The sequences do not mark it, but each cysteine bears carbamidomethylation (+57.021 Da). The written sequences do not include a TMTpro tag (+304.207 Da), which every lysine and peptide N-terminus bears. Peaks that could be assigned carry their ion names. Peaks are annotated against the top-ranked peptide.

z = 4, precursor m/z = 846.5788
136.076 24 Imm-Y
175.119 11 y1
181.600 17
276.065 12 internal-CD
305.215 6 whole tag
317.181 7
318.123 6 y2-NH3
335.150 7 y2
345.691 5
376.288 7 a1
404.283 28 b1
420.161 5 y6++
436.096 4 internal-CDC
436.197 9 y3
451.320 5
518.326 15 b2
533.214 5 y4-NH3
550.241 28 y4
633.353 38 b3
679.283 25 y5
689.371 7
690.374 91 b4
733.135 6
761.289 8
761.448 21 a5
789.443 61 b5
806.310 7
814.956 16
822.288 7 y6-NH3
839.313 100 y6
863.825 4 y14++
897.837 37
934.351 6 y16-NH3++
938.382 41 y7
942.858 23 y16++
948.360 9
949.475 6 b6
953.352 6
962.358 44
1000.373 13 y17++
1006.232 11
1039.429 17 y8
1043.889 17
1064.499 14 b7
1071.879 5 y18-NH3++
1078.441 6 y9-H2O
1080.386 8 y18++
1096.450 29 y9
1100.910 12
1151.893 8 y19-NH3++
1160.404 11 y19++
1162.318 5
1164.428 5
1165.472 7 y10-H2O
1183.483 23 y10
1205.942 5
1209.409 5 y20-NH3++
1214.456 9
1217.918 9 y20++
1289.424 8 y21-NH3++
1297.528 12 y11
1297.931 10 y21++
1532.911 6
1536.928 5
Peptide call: VNDGVCDCCDGTDEYNSGTVCENTCR + a sodium ion in place of a proton (+21.982 Da) (site open)
Assignment confidence: 0.90
Protein: Glucosidase 2 subunit beta (Prkcsh, O08795); Species: Mus musculus

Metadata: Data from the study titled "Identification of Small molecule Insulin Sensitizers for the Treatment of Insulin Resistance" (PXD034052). The sample material stems from Mus musculus. Conditions of this sample: multiplex: pooled TMTpro-16plex channels of mixed experimental conditions. Protease for the digest: trypsin. Data were collected with HCD fragmentation on Orbitrap Eclipse.